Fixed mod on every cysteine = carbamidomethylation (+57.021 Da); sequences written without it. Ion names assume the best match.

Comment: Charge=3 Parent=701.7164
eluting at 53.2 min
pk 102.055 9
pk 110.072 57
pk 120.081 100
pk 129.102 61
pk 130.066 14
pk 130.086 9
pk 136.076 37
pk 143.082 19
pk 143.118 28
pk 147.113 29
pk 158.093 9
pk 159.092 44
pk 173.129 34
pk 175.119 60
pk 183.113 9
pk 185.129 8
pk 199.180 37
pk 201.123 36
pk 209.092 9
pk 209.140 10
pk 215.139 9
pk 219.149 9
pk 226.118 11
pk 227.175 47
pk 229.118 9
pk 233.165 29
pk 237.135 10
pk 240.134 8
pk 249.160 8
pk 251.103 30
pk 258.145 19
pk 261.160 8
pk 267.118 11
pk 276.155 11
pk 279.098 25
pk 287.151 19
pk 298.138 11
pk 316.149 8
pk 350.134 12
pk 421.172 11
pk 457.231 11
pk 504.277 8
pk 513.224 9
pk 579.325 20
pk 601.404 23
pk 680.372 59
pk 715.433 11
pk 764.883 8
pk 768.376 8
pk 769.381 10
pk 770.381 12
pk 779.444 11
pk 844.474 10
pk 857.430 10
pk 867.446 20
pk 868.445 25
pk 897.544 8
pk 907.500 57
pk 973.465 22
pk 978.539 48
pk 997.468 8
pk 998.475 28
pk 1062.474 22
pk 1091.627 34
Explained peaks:
110.072  immonium H
120.081  immonium F
158.093  y1-NH3
175.119  y1
226.118  b2-NH3
240.134  internal-VTG-H2O
258.145  internal-VTG
457.231  b8(2+)
579.325  y5
680.372  y6
779.444  y7
907.500  y9
978.539  y10
1091.627  y11
Candidates:
* NKDALSHFVIAGAVTGSLFR, 0.90
PTMs: none
Monoisotopic mass: 2102.1273 Da

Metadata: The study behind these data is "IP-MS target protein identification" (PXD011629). Experimental condition: material: SDS-PAGE gel band of immunoprecipitate; treatment: immunoprecipitation with monoclonal antibody; extract: antibody pull-down, in-gel digest. The enzyme used for digestion was trypsin. Fragmentation mode: HCD.